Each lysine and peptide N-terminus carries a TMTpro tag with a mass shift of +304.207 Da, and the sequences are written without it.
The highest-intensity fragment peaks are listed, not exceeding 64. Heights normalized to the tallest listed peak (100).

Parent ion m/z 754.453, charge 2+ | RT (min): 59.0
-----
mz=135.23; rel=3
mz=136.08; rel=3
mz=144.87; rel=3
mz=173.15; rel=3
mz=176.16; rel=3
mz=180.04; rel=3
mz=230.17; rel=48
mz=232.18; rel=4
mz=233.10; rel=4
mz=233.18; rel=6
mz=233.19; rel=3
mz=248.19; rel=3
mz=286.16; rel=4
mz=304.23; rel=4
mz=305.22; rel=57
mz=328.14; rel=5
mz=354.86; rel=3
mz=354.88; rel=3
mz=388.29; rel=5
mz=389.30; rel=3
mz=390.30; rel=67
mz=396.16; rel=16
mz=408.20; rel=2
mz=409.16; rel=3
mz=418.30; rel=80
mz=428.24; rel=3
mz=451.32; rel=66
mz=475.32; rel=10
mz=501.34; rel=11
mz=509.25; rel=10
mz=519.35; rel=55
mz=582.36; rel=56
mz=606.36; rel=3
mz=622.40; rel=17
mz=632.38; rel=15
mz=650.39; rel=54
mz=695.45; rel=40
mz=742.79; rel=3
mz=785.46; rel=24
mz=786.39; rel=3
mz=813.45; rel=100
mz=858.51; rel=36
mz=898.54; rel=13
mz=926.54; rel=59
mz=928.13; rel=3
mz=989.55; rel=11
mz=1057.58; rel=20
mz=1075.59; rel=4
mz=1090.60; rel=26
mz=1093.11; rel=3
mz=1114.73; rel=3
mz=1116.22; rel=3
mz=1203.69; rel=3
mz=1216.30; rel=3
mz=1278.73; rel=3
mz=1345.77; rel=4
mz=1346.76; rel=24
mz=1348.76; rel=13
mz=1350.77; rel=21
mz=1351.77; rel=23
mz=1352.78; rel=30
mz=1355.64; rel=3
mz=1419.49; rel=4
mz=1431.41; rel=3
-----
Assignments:
451.32  y1
582.36  y2
695.45  y3
858.51  y4
989.55  y5
1090.60  y6
418.30  b1
519.35  b2
650.39  b3
813.45  b4
926.54  b5
1057.58  b6
501.34  b2-18
632.38  b3-18
390.30  a1
622.40  a3
785.46  a4
898.54  a5
233.10  internal-TM
396.16  internal-TMY
408.20  internal-MYL
509.25  internal-TMYL
136.08  immonium Y
305.22  whole tag
Best match: ITMYLMK
Est. probability: 0.99
Could also be: n/a
Mods: only the fixed ones; Molecular formula: C57[13C]14H120N10[15N]4O16S2; Explained intensity: 75%; Backbone bonds with an ion: 6 of 6; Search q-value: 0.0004; Protein: Sulfide:quinone oxidoreductase, mitochondrial (Sqor, Q9R112); Species: Mus musculus; Precursor neutral mass: 1506.891 Da

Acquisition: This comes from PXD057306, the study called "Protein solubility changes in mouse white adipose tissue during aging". In terms of species, the sample is from Mus musculus. Tissue fractions run on short SDS gels, in-gel trypsin digestion, 18-plex TMT labeling, pooling, basic pH reverse phase fractionation; nano C18 90 min gradient, Q Exactive HF data-dependent HCD MS/MS. Recorded for this sample: run type: fraction series; material: white adipose tissue; fraction: basic pH reverse phase fraction 12. Proteolytic enzyme: trypsin. Acquisition: HCD on Q Exactive HF.